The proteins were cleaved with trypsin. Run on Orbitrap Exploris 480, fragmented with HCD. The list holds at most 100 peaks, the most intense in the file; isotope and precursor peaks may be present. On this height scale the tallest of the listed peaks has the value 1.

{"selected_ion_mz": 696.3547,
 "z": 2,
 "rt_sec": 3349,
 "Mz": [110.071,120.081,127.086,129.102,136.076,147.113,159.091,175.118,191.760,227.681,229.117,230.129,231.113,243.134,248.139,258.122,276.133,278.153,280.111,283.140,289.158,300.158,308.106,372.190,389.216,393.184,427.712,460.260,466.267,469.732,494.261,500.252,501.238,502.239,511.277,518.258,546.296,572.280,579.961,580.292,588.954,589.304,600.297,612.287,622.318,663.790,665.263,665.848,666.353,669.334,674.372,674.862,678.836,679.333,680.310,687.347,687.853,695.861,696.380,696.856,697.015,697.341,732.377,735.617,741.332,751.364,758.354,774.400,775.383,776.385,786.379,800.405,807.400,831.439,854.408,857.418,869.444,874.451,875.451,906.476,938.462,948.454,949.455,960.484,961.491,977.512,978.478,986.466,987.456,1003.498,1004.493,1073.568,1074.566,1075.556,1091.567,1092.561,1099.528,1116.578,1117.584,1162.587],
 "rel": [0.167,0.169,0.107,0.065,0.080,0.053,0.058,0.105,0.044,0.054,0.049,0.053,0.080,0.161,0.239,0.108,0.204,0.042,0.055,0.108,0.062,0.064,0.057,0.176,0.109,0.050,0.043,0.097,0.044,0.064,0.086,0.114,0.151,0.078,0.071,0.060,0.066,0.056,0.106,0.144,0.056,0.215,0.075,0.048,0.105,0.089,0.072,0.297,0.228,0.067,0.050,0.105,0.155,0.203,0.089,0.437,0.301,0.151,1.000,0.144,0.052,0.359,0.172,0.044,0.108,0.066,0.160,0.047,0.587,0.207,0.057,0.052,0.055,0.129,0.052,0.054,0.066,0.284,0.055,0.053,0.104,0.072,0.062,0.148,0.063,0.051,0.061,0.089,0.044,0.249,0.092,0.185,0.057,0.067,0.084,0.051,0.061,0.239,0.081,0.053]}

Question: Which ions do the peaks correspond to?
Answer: 175.118 = y1 | 289.158 = y2 | 460.260 = y3 | 589.304 = y4 | 775.383 = y5 | 874.451 = y6 | 1003.498 = y7 | 1116.578 = y8 | 276.133 = b2 | 389.216 = b3 | 518.258 = b4 | 572.280 = y4-NH3 | 758.354 = y5-NH3 | 857.418 = y6-NH3 | 986.466 = y7-NH3 | 258.122 = b2-H2O | 372.190 = b3-NH3 | 500.252 = b4-H2O | 501.238 = b4-NH3 | 600.297 = b5-NH3 | 786.379 = b6-NH3 | 248.139 = a2 | 687.347 = p-H2O++ | 229.117 = internal EV | 243.134 = internal LE | 120.081 = imm(F) | 159.091 = imm(W) | 502.239 = b4-NH3 M+1 | 687.853 = p-H2O++ M+1 | 776.385 = y5 M+1 | 875.451 = y6 M+1 | 1004.493 = y7 M+1 | 1117.584 = y8 M+1

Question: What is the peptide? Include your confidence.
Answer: QFLEVWEK(carb)NR
Assignment confidence: good, 90%
Not ruled out: none close

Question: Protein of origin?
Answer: Acylamino-acid-releasing enzyme (APEH, P13798), residues 119 to 128.

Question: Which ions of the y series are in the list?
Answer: y1, y2, y3, y4, y5, y6, y7 and y8.